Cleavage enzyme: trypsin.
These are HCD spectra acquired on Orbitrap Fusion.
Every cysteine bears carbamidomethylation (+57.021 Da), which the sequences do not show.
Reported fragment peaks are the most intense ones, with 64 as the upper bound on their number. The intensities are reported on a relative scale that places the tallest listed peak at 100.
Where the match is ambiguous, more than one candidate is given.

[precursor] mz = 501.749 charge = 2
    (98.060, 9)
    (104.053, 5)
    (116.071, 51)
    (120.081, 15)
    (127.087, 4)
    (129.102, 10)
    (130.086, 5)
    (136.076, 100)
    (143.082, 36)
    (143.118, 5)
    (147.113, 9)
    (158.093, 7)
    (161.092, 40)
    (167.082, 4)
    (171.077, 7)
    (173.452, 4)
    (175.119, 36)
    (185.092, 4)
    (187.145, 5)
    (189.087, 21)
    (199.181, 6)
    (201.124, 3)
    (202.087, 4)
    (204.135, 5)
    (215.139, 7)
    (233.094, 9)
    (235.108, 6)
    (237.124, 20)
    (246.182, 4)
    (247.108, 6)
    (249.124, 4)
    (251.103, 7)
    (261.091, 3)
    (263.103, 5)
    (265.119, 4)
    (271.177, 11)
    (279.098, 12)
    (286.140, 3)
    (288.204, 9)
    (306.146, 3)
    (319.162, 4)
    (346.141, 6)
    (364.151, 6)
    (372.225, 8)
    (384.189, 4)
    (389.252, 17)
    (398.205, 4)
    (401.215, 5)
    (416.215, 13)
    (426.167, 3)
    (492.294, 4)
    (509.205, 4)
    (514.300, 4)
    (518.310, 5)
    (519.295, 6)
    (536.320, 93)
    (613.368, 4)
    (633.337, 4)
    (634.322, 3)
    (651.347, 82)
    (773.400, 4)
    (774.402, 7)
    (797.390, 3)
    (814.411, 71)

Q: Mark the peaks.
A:
175.119  y1 +R
288.204  y2 +L
389.252  y3 +T
536.320  y4 +F
651.347  y5 +D
814.411  y6 +Y
189.087  b2 +ST
158.093  y1-NH3
271.177  y2-NH3
372.225  y3-NH3
518.310  y4-H2O
519.295  y4-NH3
633.337  y5-H2O
634.322  y5-NH3
797.390  y6-NH3
171.077  b2-H2O
161.092  a2
187.145  internal TL-CO
215.139  internal TL
235.108  internal DF-CO
237.124  internal TY-CO
247.108  internal TY-H2O
249.124  internal FT
251.103  internal YD-CO
263.103  internal DF
265.119  internal TY
279.098  internal YD
346.141  internal DFT-H2O
364.151  internal DFT
426.167  internal YDF
120.081  Imm-F
136.076  Imm-Y

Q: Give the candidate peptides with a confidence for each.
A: STYDFTLR
Posterior probability: 0.99

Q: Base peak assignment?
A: You are looking at Imm-Y at m/z 136.076, which corresponds to the immonium ion of tyrosine.